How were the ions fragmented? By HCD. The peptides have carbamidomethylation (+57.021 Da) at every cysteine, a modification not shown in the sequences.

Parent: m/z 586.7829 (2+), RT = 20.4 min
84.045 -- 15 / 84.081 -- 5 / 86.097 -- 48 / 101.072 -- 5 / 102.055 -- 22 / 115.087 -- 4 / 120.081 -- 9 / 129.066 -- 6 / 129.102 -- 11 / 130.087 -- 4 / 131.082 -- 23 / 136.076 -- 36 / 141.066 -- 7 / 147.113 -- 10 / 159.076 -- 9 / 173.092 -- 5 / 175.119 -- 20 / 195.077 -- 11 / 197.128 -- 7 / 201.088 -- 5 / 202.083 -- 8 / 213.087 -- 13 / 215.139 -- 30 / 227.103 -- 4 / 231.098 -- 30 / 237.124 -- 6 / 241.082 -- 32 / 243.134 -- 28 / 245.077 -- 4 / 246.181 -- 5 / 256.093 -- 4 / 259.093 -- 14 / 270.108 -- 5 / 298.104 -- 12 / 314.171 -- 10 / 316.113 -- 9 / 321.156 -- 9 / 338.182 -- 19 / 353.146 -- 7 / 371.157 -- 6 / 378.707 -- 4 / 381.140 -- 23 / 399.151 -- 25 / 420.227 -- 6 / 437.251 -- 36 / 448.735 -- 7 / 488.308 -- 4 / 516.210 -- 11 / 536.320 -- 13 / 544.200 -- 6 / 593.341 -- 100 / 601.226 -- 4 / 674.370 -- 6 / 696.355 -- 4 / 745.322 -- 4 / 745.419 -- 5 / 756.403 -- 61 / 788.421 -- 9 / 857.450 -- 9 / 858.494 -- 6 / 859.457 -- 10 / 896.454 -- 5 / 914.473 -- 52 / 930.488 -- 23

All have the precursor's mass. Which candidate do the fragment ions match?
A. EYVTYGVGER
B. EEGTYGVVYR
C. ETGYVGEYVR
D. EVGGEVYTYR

B fits best. b and y ions matched in the spectrum: 1 for A, 11 for B, 3 for C and 2 for D.

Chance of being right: 0.99
Ion assignments:
* 84.045 = imm E-H2O
* 102.055 = a1
* 131.082 = internal-GT-CO
* 136.076 = imm Y
* 141.066 = internal-GT-H2O
* 159.076 = internal-GT
* 175.119 = y1
* 231.098 = a2
* 241.082 = b2-H2O
* 259.093 = b2
* 298.104 = b3-H2O
* 316.113 = b3
* 321.156 = y2-NH3
* 338.182 = y2
* 378.707 = y6²⁺
* 399.151 = b4-H2O
* 420.227 = y3-NH3
* 437.251 = y3
* 448.735 = y8-H2O²⁺
* 536.320 = y4
* 593.341 = y5
* 756.403 = y6
* 857.450 = y7
* 896.454 = y8-H2O
* 914.473 = y8
Further peaks fit a co-eluting peptide: LEAANGELEVK/2 at m/z 586.81, with y1 147.113, b2 243.134, y2 246.181, b3 314.171, y4 488.308, y6 674.370, y8 859.457, y9 930.488